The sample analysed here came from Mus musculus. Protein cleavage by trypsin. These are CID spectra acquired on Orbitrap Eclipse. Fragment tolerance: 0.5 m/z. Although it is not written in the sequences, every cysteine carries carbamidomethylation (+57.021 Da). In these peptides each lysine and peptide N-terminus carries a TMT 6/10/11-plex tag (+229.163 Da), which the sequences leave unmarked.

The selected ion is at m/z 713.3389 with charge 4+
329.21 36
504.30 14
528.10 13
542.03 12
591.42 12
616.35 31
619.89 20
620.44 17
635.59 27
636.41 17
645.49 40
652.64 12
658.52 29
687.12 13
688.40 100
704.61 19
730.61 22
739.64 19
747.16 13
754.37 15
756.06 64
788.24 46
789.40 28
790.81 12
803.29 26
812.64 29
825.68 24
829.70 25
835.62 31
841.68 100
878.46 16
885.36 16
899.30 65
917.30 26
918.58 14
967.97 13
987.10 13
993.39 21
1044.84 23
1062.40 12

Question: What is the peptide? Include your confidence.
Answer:
#1 CLLFDDSFLHTAFHEGSAEDGPR	almost certain

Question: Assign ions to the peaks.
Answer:
329.21  y(3)+
504.30  y(14)+++
542.03  y(15)+++
616.35  b(3)+
619.89  y(17)+++
645.49  b(14)+++
658.52  y(18)+++
687.12  y(13)++
688.40  b(15)+++
756.06  y(14)++
788.24  y(8)+
789.40  y(8)+ isotope
803.29  b(19)+++ or y(15)-H2O++
812.64  y(15)++
825.68  b(12)++
841.68  b(20)+++
878.46  b(5)+
899.30  b(13)++ or y(9)-H2O+
917.30  y(9)+
967.97  b(14)++
987.10  y(18)++
993.39  b(6)+
1044.84  y(19)++
1062.40  b(7)-H2O+